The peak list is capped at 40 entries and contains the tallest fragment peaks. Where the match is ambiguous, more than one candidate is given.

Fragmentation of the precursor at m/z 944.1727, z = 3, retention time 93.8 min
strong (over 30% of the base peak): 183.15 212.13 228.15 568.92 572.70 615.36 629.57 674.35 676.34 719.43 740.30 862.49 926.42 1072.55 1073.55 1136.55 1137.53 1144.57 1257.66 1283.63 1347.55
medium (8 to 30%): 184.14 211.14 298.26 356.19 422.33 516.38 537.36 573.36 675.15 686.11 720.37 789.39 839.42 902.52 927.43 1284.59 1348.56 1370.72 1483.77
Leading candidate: VQQLIHPGAEALLLPNPISVEM[Oxidation]SAMR (prob. 60%); VQQLIHPGAEALLLPNPISVEMSAM[Oxidation]R (prob. 30%)
Measured neutral mass: 2829.496 Da
Peak annotations under the best match:
y6	740.30
y7	839.42
y8	926.42
y10	1136.55
y10++	568.92
y12	1347.55
y12++	674.35
b2	228.15
b3	356.19
b6	719.43
b10++	537.36
b11	1144.57
b11++	572.70
b12	1257.66
b12++	629.57
b13	1370.72
b13++	686.11
b14	1483.77
b2-NH3	211.14
b6 13C	720.37
y8 13C	927.43
y10 13C	1137.53
y12 13C	1348.56

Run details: Origin (species): Salmonella phage SPN3US. Sample details: material: cells; medium: M9CA medium with glucose. Enzyme: trypsin. The instrument in this experiment was Orbitrap Fusion Lumos. Fragment masses are of low resolution, good to about 0.5 m/z.